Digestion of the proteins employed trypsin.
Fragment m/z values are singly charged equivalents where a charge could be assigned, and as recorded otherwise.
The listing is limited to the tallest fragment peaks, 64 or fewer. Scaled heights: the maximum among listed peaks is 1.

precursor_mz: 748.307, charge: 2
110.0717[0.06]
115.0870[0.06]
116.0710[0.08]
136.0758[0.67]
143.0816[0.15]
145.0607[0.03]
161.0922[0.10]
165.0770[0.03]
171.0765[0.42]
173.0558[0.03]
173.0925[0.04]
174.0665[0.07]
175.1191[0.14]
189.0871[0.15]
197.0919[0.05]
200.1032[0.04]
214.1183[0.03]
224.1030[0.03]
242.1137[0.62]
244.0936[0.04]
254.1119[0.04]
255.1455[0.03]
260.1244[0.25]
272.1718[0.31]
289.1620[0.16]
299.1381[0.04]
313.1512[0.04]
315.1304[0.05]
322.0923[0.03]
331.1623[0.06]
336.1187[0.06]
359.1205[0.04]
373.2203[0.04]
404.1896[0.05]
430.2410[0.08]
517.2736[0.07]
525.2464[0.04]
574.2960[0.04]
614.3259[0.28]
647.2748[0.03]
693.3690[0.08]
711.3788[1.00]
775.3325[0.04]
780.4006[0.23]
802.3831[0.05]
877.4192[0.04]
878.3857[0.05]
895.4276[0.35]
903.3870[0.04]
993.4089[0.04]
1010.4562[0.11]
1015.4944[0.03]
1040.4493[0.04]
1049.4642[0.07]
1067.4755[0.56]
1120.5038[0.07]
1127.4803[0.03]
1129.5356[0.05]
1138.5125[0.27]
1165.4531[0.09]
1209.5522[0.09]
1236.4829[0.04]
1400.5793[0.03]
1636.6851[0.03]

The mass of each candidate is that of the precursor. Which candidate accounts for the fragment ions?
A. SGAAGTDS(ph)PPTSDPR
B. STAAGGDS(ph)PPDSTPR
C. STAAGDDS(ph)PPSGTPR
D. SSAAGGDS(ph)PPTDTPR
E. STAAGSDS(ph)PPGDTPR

C fits best.

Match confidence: 99%
Fragment matches: 115.09 AA-CO internal, 143.08 AA internal, 145.06 SG internal, 161.09 a2, 171.08 b2-H2O, 173.06 GD internal, 173.09 TA internal, 175.12 y1, 189.09 b2, 200.10 AAG internal, 242.11 b3-H2O, 244.09 AGD internal, 255.15 y2-NH3, 260.12 b3, 272.17 y2, 313.15 b4-H2O, 315.13 AAGD internal, 331.16 b4, 359.12 AGDD internal, 373.22 y3, 430.24 y4, 517.27 y5, 614.33 y6, 693.37 y7-H2O, 711.38 y7, 780.40 y8-H3PO4, 878.39 y8, 895.43 y9-H3PO4, 993.41 y9, 1010.46 y10-H3PO4, 1067.48 y11-H3PO4, 1138.51 y12-H3PO4, 1165.45 y11, 1209.55 y13-H3PO4, 1236.48 y12